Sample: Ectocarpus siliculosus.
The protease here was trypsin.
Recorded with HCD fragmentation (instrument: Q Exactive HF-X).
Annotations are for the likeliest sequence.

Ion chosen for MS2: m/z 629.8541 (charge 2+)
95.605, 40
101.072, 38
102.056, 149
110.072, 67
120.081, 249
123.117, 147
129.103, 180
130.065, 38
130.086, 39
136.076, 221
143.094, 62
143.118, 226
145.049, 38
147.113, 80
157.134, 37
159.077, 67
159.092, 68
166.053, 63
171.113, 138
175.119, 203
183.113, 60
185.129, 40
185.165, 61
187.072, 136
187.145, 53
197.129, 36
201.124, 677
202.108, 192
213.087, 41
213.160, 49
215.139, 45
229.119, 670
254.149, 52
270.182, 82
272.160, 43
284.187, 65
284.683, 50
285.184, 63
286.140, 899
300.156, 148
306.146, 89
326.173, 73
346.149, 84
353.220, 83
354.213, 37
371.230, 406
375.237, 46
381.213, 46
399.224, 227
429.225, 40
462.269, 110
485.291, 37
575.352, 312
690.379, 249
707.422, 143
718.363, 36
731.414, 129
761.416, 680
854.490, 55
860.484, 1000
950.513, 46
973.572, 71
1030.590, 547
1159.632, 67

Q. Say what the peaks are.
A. 175.119 is y1+, 375.237 is y3+, 462.269 is y4+, 575.352 is y5+, 690.379 is y6+, 761.416 is y7+, 381.213 is y7++, 860.484 is y8+, 973.572 is y9+, 1030.590 is y10+, 1159.632 is y11+, 229.119 is b2+, 286.140 is b3+, 399.224 is b4+, 201.124 is a2+, 371.230 is a4+, 143.118 is internal GI-CO, 159.077 is internal EG-CO, 171.113 is internal GI, 185.165 is internal IV-CO, 187.072 is internal EG, 213.160 is internal IV, 270.182 is internal GIV, 300.156 is internal EGI, 102.056 is imm E

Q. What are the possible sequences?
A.
1. VEGIVADLSSLR, probability 99%

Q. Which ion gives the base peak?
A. m/z 860.484 = y8+; the last 8 residues (VADLSSLR), charge 1+.